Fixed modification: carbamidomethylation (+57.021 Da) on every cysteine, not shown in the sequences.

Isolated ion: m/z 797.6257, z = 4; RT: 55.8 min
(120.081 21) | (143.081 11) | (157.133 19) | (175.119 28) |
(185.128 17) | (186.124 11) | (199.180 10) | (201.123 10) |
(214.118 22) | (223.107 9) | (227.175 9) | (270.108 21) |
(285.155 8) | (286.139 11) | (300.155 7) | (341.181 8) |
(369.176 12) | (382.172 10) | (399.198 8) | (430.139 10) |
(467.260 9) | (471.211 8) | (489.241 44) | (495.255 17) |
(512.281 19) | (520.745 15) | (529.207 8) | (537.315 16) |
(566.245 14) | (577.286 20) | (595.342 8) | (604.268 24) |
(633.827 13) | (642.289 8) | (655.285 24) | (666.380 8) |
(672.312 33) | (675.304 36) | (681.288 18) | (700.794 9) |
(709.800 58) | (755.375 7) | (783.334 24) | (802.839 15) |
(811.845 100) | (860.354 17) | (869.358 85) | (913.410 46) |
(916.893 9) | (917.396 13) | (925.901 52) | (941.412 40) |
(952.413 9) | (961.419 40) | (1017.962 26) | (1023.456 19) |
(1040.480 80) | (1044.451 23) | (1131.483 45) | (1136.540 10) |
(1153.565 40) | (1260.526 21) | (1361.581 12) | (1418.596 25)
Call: AAAANLCPGDVILAIDGFGTESMTHADAQDR (0.99)
Molecular formula: C133H211N39O48S2
Error: +0.8 ppm
Intensity explained: 90%
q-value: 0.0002
Observed mass: 3186.474 Da
Order taken from the database: P8-D10, T24-H25, A28-D30
Peak labels: y1 at 175.12, y4 at 489.24, y5 at 604.27, y6 at 675.30, y8 at 913.41, y9 at 1044.45, y10 at 1131.48, y10(2+) at 566.25, y11 at 1260.53, y12 at 1361.58, y12(2+) at 681.29, y13 at 1418.60, y13(2+) at 709.80, y14(2+) at 783.33, y15(2+) at 811.85, y16(2+) at 869.36, y17(2+) at 925.90, y18(2+) at 961.42, y19(2+) at 1017.96, b2 at 143.08, b3 at 214.12, b4 at 285.16, b5 at 399.20, b6 at 512.28, b7 at 672.31, b10 at 941.41, b11 at 1040.48, b12 at 1153.57, y13-H2O(2+) at 700.79, y15-H2O(2+) at 802.84, y16-H2O(2+) at 860.35, y17-H2O(2+) at 916.89, y17-NH3(2+) at 917.40, y18-H2O(2+) at 952.41, b5-NH3 at 382.17, b6-NH3 at 495.26, b7-NH3 at 655.29, b11-NH3 at 1023.46, b12-NH3 at 1136.54, a3 at 186.12, LA-CO internal at 157.13, LA internal at 185.13, IL-CO internal at 199.18, IL internal at 227.18, PGD internal at 270.11, IDG internal at 286.14, AID internal at 300.16, PGDV internal at 369.18, CPGD internal at 430.14, PGDVIL internal at 595.34, immonium F at 120.08

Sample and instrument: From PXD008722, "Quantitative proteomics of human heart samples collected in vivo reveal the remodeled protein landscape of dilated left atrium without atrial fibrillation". Source species: Homo sapiens. Recorded for this sample: material: right atrium biopsy; clinical group: mitral valve regurgitation; fraction: 7. Proteins were cut into peptides with trypsin. Mass spectrometer: Q Exactive. Fragmentation method: HCD.